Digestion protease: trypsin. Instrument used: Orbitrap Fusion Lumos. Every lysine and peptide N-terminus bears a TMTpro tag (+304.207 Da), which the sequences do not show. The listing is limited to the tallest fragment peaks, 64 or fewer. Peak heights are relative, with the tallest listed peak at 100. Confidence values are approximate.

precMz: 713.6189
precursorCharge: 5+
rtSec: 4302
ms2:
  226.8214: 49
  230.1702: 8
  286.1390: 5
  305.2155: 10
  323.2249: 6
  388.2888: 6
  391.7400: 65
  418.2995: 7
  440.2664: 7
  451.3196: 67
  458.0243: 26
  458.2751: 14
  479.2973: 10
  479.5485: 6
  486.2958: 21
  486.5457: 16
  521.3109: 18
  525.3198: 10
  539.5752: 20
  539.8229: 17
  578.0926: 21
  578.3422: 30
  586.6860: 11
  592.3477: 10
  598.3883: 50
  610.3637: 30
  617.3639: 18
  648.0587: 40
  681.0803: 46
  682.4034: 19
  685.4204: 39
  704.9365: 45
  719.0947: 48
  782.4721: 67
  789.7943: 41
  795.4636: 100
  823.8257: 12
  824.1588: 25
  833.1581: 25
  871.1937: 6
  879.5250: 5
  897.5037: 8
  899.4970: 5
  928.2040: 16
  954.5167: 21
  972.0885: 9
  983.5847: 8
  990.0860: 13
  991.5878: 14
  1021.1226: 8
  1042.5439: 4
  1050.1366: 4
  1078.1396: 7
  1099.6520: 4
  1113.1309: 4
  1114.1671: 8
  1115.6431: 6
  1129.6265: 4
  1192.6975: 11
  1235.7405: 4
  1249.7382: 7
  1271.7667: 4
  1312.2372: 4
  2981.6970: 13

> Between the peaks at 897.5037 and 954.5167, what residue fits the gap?
The interval measures 57.0130 and matches glycine (G), residue mass 57.0215.

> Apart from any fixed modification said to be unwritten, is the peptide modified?
None to report.

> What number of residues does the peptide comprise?
26 amino acid residues.

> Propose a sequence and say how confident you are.
RFQQAGHKPVALVGGATGLIGDPSFK (almost certain)

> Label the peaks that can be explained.
int. IGD = 286.1390, whole tag = 305.2155, y4^2+ = 391.7400, y1 = 451.3196, b8^3+ = 521.3109, b10^3+ = 586.6860, y2 = 598.3883, b11^3+ = 610.3637, b12^3+ = 648.0587, b13^3+ = 681.0803, y3 = 685.4204, b15^3+ = 719.0947, y4 = 782.4721, b18^3+ = 795.4636, b19^3+ = 833.1581, b10^2+ = 879.5250, y5 = 897.5037, b22^3+ = 928.2040, y6 = 954.5167, b13^2+ = 1021.1226, b15^2+ = 1078.1396, b7 = 1129.6265, b18^2+ = 1192.6975

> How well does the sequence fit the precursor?
Theoretical m/z = 713.6184, thus error = +0.7 ppm.

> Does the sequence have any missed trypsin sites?
The enzyme failed to cut after R1, giving a count of 1.

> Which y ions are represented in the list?
y1, y2, y3, y4, y5 and y6.